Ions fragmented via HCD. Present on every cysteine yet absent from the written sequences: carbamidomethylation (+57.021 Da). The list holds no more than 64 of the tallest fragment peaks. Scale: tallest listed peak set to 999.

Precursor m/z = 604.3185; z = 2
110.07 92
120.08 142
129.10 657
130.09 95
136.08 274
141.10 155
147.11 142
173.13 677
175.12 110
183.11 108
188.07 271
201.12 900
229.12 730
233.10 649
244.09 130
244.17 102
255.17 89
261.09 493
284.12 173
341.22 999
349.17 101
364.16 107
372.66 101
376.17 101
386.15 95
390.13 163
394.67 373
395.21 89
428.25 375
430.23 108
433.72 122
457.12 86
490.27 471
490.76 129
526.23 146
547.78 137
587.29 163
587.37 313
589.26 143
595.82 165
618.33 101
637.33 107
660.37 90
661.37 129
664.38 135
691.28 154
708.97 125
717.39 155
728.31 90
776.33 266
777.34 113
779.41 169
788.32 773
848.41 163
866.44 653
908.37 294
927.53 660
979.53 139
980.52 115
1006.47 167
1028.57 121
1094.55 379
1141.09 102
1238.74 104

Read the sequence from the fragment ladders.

Neutral mass 1206.622 Da (precursor m/z 604.3185, 2+).

y series | from C-terminus | start H2O + H+ (19.018):
y1 147.11: +128.09 = K
y2 244.17: +97.06 = P
y3 341.22: +97.05 = P
y4 428.25: +87.03 = S
y6 664.38: +236.13 = maybe H + V; order not shown
y7 779.41: +115.03 = D
y8 866.44: +87.03 = S
y9 979.53: +113.09 = L/I
y10 1094.55: +115.02 = D
Delta mass, final y ion to intact peptide (MH+): 113.08 = L/I

Putting the steps together: LDLSD[gap 236.13]SPPK. This is not a full sequence. Mass does not tell L from I, so L stands for either.

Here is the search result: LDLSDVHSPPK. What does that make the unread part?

- VH: calculated 236.127, observed 236.13
The whole peptide comes to 1206.624 Da, against 1206.622 measured.

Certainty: secure, 99%
Ions assigned:
341.22: y3
201.12: a2
229.12: b2
129.10: y1-H2O
866.44: y8
490.27: y9^2+
1094.55: y10
428.25: y4
779.41: y7
147.11: y1
979.53: y9
547.78: y10^2+
664.38: y6
433.72: y8^2+
244.17: y2
130.09: y1-NH3
110.07: Imm-H